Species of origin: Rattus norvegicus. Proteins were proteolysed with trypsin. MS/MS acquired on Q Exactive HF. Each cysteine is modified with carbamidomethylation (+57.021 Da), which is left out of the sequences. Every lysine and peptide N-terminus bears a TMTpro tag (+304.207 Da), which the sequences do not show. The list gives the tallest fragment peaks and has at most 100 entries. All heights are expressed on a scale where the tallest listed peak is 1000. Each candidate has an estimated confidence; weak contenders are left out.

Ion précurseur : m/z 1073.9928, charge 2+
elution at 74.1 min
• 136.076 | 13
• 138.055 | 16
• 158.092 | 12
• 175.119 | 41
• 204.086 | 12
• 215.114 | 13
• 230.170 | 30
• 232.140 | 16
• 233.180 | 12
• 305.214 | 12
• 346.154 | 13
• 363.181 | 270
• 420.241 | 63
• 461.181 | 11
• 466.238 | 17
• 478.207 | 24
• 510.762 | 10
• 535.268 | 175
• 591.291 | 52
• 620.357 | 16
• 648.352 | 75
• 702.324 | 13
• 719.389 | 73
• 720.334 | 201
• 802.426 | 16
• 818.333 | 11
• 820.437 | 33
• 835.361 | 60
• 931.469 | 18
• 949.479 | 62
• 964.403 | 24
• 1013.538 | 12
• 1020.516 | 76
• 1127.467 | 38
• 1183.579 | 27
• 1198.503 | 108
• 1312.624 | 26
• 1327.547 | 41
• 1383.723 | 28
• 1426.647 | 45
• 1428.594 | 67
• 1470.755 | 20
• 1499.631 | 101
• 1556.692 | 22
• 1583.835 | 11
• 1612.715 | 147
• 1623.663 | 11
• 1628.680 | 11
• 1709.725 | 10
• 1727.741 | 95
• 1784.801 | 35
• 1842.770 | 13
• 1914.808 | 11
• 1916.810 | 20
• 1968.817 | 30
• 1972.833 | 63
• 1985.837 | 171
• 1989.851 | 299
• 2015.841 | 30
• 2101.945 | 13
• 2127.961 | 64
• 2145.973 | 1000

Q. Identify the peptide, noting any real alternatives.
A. DDIATEAYEDELDMGR, probability 0.99

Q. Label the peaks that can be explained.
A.
mz,ion
136.08,imm Y
158.09,y1-NH3
175.12,y1
215.11,y2-NH3
232.14,y2
305.21,cleaved tag
346.15,y3-NH3
363.18,y3
420.24,b1
461.18,y4-NH3
478.21,y4
535.27,b2
591.29,y5
620.36,a3
648.35,b3
702.32,y6-H2O
719.39,b4
720.33,y6
802.43,b5-H2O
818.33,y7-NH3
820.44,b5
835.36,y7
931.47,b6-H2O
949.48,b6
964.40,y8
1020.52,b7
1127.47,y9
1183.58,b8
1198.50,y10
1312.62,b9
1327.55,y11
1428.59,y12
1499.63,y13
1556.69,b11
1612.72,y14
1709.73,y15-H2O
1727.74,y15
1784.80,b13

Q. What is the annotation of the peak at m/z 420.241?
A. m/z 420.241 is b1: the first residue (D), charge 1+.

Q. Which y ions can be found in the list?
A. y1, y2, y3, y4, y5, y6, y7, y8, y9, y10, y11, y12, y13, y14 and y15.

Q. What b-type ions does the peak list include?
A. b1, b2, b3, b4, b5, b6, b7, b8, b9, b11 and b13.

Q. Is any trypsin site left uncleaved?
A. No site was missed.